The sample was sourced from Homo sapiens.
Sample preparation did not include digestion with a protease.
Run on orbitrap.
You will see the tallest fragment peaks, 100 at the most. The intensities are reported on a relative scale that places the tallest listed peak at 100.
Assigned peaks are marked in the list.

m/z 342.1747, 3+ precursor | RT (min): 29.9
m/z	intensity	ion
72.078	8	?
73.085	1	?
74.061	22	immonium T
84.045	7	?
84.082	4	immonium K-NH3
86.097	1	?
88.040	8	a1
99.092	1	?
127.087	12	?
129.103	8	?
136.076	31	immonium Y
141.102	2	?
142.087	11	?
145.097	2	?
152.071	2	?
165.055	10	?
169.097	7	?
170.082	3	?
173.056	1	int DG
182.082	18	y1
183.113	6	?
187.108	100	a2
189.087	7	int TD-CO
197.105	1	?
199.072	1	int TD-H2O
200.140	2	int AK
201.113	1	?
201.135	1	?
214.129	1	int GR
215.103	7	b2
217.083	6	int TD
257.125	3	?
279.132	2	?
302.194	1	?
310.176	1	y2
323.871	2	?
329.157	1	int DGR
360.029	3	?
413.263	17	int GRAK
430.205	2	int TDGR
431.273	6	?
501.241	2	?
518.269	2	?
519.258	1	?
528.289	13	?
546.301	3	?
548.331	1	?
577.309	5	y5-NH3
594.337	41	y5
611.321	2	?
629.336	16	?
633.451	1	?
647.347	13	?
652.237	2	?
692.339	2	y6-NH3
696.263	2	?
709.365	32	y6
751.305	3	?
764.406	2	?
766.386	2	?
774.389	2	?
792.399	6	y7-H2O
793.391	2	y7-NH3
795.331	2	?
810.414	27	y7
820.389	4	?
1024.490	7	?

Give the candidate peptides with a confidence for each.
DVTDGRAKY
How sure: 0.99

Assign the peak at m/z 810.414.
The peak at m/z 810.414 is y7: the last 7 residues (TDGRAKY), charge 1+.